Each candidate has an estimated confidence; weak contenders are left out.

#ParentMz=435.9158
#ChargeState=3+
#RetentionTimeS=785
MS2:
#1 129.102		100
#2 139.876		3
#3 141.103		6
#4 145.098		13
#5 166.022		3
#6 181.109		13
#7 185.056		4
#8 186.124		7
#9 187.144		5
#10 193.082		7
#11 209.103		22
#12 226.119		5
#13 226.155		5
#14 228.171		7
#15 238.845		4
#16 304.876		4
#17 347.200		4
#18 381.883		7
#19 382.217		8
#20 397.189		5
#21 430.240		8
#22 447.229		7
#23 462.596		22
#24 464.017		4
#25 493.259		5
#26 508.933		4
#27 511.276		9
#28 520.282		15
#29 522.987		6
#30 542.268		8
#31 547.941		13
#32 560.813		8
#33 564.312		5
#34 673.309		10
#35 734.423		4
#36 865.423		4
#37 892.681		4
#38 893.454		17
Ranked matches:
  GKVKC(+57.02)SELRTK | probable
Molecular formula: C54H100N18O17S
Precursor neutral mass: 1304.726 Da
Order not fixed by the main ion series: G1-K2, C5-K11
Annotated peaks: 129.102 is y1-H2O; 893.454 is y7; 511.276 is y8^2; 560.813 is y9^2; 430.240 is p-NH3^3; 447.229 is y7^2; 186.124 is b2

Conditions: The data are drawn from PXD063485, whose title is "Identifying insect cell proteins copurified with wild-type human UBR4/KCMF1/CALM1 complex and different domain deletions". The sample is from Trichoplusia ni. Recorded for this sample: strain: High Five cells; material: purified recombinant human UBR4/KCMF1/CALM1 complex with copurified insect proteins; extract: HisTrap affinity and size-exclusion purification. Peptides were produced with Asp-N as the protease. Acquisition details: instrument Orbitrap Exploris 480, fragmentation HCD.